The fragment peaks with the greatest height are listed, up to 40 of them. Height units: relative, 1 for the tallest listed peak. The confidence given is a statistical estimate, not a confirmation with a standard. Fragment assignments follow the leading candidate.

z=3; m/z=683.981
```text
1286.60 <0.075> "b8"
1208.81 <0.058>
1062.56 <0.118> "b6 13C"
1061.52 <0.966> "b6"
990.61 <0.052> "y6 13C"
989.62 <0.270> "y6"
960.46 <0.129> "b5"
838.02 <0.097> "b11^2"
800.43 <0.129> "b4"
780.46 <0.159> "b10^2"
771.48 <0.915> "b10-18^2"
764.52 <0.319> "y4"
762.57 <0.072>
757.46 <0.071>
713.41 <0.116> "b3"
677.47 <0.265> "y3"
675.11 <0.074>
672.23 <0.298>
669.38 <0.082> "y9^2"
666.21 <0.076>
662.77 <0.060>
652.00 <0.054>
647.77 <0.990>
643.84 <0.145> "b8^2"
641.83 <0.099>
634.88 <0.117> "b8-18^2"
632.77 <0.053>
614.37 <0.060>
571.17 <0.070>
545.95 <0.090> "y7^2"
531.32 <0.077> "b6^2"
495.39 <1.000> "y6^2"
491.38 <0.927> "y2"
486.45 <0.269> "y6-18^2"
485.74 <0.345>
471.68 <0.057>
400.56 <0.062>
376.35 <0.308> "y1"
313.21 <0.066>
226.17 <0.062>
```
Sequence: (+229.16)-C(+57.02)C(+57.02)YSC(+57.02)TPQSWDK(+229.16) (99%)
Formula: C81[13C]8H134N20[15N]2O27S3 | Matched intensity: 72% | Bond coverage: 8 of 11 | Source protein: Glycerol-3-phosphate acyltransferase 1, mitochondrial (GPAM, Q9HCL2) | Position in protein: 66-77 | Observed mass: 2048.921 Da | Order taken from the database: C1-Y3, P7-Q8

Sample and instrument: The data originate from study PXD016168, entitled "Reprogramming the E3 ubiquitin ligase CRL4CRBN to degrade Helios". The material is from Homo sapiens. Sample conditions: run type: fraction series; strain: Jurkat; material: cells; health: T-cell acute lymphoblastic leukemia cell line; time: 4 hours; tmt channels: vehicle (DMSO) x3, ALV1 1 µM, ALV2 1 µM; fraction: 20. Enzymatic digestion was performed using trypsin. For these measurements the instrument was Orbitrap Fusion Lumos and fragmentation was done by CID. Fragment m/z values are accurate only to about 0.5.